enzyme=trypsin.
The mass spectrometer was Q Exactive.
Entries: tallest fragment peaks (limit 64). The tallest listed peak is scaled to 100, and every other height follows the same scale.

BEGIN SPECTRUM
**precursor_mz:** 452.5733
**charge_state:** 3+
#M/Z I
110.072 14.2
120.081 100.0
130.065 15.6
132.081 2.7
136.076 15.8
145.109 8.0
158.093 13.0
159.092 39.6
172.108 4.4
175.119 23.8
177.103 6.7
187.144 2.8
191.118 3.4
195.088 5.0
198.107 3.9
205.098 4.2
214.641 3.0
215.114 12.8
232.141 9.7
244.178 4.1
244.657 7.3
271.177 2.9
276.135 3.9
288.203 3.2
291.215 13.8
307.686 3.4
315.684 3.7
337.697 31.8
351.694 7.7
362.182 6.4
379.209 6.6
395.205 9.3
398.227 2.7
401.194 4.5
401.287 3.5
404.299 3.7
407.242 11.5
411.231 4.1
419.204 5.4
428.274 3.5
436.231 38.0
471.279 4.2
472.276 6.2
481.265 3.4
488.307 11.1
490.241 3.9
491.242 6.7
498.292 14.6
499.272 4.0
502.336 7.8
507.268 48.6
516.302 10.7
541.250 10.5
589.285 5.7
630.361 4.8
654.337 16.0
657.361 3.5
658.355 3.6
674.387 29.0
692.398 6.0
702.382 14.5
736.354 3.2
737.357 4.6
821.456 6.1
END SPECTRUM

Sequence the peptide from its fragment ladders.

The precursor ion at m/z 452.5733 carries charge 3+, so its neutral mass is 1354.698 Da.

y ions read from the C-terminal end; the starting point is water plus a proton (19.018):
y1 175.119: +156.101 = R
y2 232.141: +57.022 = G
y3 379.209: +147.068 = F
y4 436.231: +57.022 = G
y5 507.268: +71.037 = A
y6 654.337: +147.069 = F
From the end of the y ladder to the whole peptide (MH+): 701.37 = an unassigned stretch

b ions, from the N-terminus, starting at a proton (1.007):
b? 516.302: +515.295 = an unassigned stretch
b? 702.382: +186.080 = W

Putting the steps together: <515.295>WFAGFGR. This is not a full sequence.

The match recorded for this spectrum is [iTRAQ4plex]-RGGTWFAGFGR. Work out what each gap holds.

[iTRAQ4plex]-RGGT accounts for the 515.295 gap (calc. 515.294).
The whole peptide comes to 1354.702 Da, against 1354.698 measured.

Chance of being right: 0.99
Peaks accounted for: 120.08 is imm F, 145.11 is cleaved tag, 158.09 is y1-17, 159.09 is imm W, 175.12 is y1, 177.10 is int(GF-28), 205.10 is int(GF), 215.11 is y2-17, 232.14 is y2, 276.14 is int(FAG), 351.69 is b5(2+), 362.18 is y3-17, 379.21 is y3, 398.23 is b3-17, 419.20 is y4-17, 436.23 is y4, 488.31 is a4, 490.24 is y5-17, 498.29 is b4-18, 499.27 is b4-17, 507.27 is y5, 516.30 is b4, 654.34 is y6, 674.39 is a5, 702.38 is b5